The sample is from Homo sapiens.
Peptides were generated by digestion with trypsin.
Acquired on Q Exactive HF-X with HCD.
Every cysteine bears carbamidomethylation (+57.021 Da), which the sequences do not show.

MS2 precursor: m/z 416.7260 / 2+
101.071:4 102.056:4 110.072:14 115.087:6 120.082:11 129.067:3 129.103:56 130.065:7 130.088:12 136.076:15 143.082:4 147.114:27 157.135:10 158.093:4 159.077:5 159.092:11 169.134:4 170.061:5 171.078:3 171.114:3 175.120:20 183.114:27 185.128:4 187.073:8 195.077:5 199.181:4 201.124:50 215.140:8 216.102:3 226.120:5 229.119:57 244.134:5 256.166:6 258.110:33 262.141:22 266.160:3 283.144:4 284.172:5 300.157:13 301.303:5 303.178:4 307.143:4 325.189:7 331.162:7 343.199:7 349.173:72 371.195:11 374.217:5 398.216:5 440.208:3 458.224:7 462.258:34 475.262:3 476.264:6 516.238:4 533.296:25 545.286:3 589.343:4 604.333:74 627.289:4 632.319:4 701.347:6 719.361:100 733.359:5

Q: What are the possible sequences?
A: IDAAISDK
Estimated confidence: 0.99
Other candidates: none in contention

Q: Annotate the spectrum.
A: 115.087 internal AA-CO, 129.103 y1-H2O, 130.088 y1-NH3, 143.082 internal AA, 147.114 y1, 157.135 internal AI-CO, 159.077 internal DA-CO, 185.128 internal AI, 187.073 internal DA, 201.124 a2, 229.119 b2, 244.134 y2-H2O, 256.166 internal AAI, 258.110 internal DAA, 262.141 y2, 300.157 b3, 331.162 y3-H2O, 343.199 a4, 349.173 y3, 371.195 b4, 462.258 y4, 533.296 y5, 604.333 y6, 701.347 y7-H2O, 719.361 y7

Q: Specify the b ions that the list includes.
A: b2, b3 and b4.

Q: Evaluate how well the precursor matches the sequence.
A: Theory gives m/z 416.7242; the error is then +4.4 ppm.